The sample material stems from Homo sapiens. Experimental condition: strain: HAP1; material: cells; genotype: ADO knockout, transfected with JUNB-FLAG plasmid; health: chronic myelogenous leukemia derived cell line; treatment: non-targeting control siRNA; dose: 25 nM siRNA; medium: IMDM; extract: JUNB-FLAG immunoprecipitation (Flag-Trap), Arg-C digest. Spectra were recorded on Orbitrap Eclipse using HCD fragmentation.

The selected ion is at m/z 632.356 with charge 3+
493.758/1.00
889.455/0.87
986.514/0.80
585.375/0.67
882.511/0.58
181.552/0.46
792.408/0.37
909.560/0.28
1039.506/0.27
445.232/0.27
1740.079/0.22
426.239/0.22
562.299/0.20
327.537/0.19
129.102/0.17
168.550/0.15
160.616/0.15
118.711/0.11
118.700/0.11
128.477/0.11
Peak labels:
y9 2+	493.76
y8	889.46
y9	986.51
y7	792.41
b8	909.56
y8 2+	445.23
y5	562.30
Proposed peptide: LKLLQNAQPPMVTNTAR
Confidence: very likely, 90%
Other candidates: -
Modified residues: none
Calculated mass: 1894.0459 Da
Backbone bonds with an ion: 4 of 16
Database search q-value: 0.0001
Taxon: Homo sapiens